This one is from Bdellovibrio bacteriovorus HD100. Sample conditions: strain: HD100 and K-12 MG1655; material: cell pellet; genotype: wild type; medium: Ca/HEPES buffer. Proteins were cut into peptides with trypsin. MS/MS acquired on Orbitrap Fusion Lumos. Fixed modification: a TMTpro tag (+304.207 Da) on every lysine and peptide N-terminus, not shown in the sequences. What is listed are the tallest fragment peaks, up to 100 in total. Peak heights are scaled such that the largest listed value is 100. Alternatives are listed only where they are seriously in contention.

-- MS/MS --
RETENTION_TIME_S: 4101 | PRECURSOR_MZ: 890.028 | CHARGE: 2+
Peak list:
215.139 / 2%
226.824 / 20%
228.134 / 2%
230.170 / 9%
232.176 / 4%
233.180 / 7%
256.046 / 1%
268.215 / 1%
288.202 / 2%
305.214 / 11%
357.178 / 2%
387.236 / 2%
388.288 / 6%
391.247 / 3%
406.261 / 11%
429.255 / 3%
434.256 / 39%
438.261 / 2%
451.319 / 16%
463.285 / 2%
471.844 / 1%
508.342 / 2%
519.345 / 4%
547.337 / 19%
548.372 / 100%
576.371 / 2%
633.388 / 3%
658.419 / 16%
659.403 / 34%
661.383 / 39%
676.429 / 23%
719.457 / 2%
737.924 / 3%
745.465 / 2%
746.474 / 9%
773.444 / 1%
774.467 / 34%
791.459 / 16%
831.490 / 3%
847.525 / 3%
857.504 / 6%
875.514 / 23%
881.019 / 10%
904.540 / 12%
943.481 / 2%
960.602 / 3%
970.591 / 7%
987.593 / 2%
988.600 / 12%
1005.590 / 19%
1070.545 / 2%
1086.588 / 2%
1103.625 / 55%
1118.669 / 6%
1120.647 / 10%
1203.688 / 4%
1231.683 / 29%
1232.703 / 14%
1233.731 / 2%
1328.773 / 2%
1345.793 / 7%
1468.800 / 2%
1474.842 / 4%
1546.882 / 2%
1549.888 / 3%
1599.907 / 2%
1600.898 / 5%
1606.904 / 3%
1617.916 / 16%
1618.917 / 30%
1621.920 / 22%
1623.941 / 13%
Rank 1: EINITLDQPK (prob. 99%)
PTMs: only the fixed ones
Molecular formula: C67[13C]14H137N15[15N]4O24
Explained intensity: 74%
Neutral mass: 1778.041 Da
Fragment ions: 548.372 y2 | 1103.625 b7 | 434.256 b1 | 661.383 b3 | 659.403 y3-NH3 | 774.467 b4 | 1231.683 b8 | 875.514 b5 | 676.429 y3 | 547.337 b2 | 1005.590 y6 | 658.419 y3-H2O | 791.459 y4 | 451.319 y1 | 904.540 y5 | 988.600 b6 | 406.261 a1 | 305.214 cleaved tag | 881.019 precursor-H2O++ | 746.474 a4 | 970.591 b6-H2O | 1345.793 y9 | 857.504 b5-H2O | 1118.669 y7 | 519.345 a2 | 1203.688 a8 | 847.525 a5 | 960.602 a6 | 633.388 a3 | 1328.773 y9-NH3 | 1086.588 b7-NH3 | 357.178 internal LDQ | 228.134 internal IN | 215.139 internal IT | 773.444 y4-H2O